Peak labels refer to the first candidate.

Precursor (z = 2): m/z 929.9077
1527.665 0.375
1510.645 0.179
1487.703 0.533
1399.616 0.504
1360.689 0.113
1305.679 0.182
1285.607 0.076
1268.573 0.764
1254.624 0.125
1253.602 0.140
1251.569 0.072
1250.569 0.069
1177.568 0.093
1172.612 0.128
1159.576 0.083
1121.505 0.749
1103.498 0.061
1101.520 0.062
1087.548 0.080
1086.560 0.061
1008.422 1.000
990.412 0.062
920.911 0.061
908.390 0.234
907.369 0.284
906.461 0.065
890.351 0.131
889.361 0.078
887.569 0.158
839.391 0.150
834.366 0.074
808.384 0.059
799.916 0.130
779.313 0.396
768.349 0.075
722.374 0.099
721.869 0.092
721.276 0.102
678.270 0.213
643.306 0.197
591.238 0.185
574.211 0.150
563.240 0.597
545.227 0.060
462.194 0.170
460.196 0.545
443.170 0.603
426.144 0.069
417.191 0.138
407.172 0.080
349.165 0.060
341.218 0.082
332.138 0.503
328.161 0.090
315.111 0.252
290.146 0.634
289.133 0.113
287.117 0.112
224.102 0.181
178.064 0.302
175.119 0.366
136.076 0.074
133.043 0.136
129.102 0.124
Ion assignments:
y1 +R	175.119
y2 +D	290.146
y4 +GD	462.194
y5 +T	563.240
y6 +D	678.270
y7 +T	779.313
y8 +Q	907.369
y9 +T	1008.422
y10 +L	1121.505
y11 +F	1268.573
y12 +M	1399.616
y13 +Q	1527.665
b2 +[Carbamyl]-C[Carbamidomethyl]K	332.138
b3 +Q	460.196
b4 +M	591.238
y5-H2O	545.227
y8-H2O	889.361
y8-NH3	890.351
y9-H2O	990.412
y10-H2O	1103.498
y11-H2O	1250.569
y13-NH3	1510.645
b2-NH3	315.111
b3-NH3	443.170
b4-NH3	574.211
b5-NH3	721.276
b6-NH3	834.366
internal QMF	407.172
imm. C(cam)	133.043
y11-H2O 13C	1251.569
Putative peptide: [Carbamyl]-C[Carbamidomethyl]KQMFLTQTDTGDDR
Reliability: almost certain, 99%
Competing matches: nothing close
Modified residues: carbamylation on the N-terminus and carbamidomethylation on C1; Intensity explained: 68%; Precursor neutral mass: 1857.801 Da

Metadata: The origin of the sample is Homo sapiens. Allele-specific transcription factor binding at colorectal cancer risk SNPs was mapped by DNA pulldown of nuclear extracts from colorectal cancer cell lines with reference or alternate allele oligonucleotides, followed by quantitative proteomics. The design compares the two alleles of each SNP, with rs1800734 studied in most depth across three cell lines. Conditions of this sample: strain: LoVo. The digesting enzyme was trypsin. Peptide fragmentation: HCD.